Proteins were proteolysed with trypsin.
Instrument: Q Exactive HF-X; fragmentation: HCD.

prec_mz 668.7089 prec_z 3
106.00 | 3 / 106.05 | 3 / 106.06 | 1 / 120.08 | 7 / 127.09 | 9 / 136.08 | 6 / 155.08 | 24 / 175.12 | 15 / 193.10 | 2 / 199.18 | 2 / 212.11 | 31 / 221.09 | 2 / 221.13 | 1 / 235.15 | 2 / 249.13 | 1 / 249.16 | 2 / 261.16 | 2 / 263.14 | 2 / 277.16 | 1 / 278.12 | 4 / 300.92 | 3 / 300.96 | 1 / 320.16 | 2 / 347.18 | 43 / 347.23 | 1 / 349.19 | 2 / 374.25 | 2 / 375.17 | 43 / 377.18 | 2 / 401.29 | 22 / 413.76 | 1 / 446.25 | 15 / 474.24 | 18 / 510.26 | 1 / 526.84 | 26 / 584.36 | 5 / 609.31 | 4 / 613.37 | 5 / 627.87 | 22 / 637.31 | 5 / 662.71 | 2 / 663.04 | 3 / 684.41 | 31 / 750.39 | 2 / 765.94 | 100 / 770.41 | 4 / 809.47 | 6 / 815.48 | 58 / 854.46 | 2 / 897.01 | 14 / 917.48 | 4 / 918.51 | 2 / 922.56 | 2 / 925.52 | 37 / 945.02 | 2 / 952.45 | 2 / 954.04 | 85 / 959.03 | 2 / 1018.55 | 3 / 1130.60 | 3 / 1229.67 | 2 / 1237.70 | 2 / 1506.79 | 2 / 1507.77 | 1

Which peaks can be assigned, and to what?
  175.12 y1 +R
  401.29 y3 +IL
  613.37 y5 +PD
  413.76 y7(2+) +GR
  526.84 y9(2+) +LL
  584.36 y10(2+) +D
  627.87 y11(2+) +S
  684.41 y12(2+) +L
  765.94 y13(2+) +Y
  815.48 y14(2+) +V
  897.01 y15(2+) +Y
  925.52 y16(2+) +G
  954.04 y17(2+) +G
  155.08 b2 +PG
  212.11 b3 +G
  375.17 b4 +Y
  474.24 b5 +V
  637.31 b6 +Y
  750.39 b7 +L
  952.45 b9 +SD
  809.47 y7-17
  922.56 y8-17
  1237.70 y11-17
  945.02 y17-18(2+)
  127.09 a2
  347.18 a4
  446.25 a5
  609.31 a6
  662.71 precursor-18(3+)
  663.04 precursor-17(3+)
  193.10 GY-28 internal
  221.09 GY internal
  235.15 YV-28 internal
  263.14 YV internal
  278.12 GGY internal
  320.16 GYV internal
  136.08 imm Y

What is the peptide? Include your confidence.
PGGYVYLSDLLGRPDILR
Confidence: high
Alternatives: none found

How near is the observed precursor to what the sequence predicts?
Using the theoretical m/z of 668.7019, one obtains an error of +10.4 ppm.

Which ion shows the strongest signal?
m/z 765.94 is assigned as y13(2+), that is, the last 13 residues (YLSDLLGRPDILR), charge 2+.

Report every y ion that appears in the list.
y1, y3, y5, y7, y9, y10, y11, y12, y13, y14, y15, y16 and y17.

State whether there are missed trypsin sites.
Missed cleavages: none.